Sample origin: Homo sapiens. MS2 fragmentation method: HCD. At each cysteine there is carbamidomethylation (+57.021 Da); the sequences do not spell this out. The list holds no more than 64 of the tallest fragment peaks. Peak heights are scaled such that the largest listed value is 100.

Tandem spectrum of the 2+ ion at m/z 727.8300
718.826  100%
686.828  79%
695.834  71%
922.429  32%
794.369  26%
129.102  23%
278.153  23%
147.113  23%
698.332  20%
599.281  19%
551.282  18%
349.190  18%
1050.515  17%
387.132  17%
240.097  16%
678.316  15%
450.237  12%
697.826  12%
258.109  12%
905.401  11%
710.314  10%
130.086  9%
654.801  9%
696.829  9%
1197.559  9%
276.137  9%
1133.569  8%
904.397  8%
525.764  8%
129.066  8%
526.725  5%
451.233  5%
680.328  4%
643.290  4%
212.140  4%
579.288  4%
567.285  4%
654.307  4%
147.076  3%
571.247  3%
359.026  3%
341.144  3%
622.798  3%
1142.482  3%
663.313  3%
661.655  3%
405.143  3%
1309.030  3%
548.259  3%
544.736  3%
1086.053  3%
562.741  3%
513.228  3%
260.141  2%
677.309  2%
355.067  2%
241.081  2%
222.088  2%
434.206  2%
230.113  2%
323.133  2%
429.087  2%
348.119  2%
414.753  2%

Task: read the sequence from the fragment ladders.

A neutral mass of 1453.645 Da follows from the precursor at m/z 727.8300 with charge 2+.

The y series goes from the C-terminus, and its starting value is water plus a proton (19.018):
y1 147.113: +128.095 = K
y2 278.153: +131.040 = M
y3 349.190: +71.037 = A
y4 450.237: +101.047 = T
y5 551.282: +101.045 = T
y6 680.328: +129.046 = E
y7 794.369: +114.041 = N
y8 922.429: +128.060 = Q
y9 1050.515: +128.086 = K
y10 1197.559: +147.044 = M(+15.99)
Last y ion to whole peptide (MH+): 257.09 = maybe C(+57.02) + P, or E + Q; order not shown

b ions: N-terminus first, starting mass one proton (1.007):
b2 258.109: +257.102 = maybe A + W, or C(+57.02) + P, or E + Q; order not shown
b3 405.143: +147.034 = M(+15.99)

The steps fix [257.102]M(ox)KQNETTAMK, where a mass stands for residues that they leave open.

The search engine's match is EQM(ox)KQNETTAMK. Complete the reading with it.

EQ weighs 257.101, for the gap of 257.102.
Whole peptide: calculated 1453.654 Da, measured 1453.645.

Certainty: 99%
Matched peaks: 129.102 y1-H2O, 130.086 y1-NH3, 147.113 y1, 230.113 a2, 240.097 b2-H2O, 241.081 b2-NH3, 258.109 b2, 260.141 y2-H2O, 276.137 int(M(ox)K), 278.153 y2, 341.144 b3-CH4SO, 349.190 y3, 387.132 b3-H2O, 405.143 b3, 450.237 y4, 525.764 y9²⁺, 544.736 b9-H2O²⁺, 551.282 y5, 567.285 y10-CH4SO²⁺, 599.281 y10²⁺, 643.290 b5-H2O, 654.307 y11-H2O²⁺, 654.801 y11-NH3²⁺, 663.313 y11²⁺, 680.328 y6, 695.834 precursor-CH4SO²⁺, 718.826 precursor-H2O²⁺, 794.369 y7, 905.401 y8-NH3, 922.429 y8, 1050.515 y9, 1197.559 y10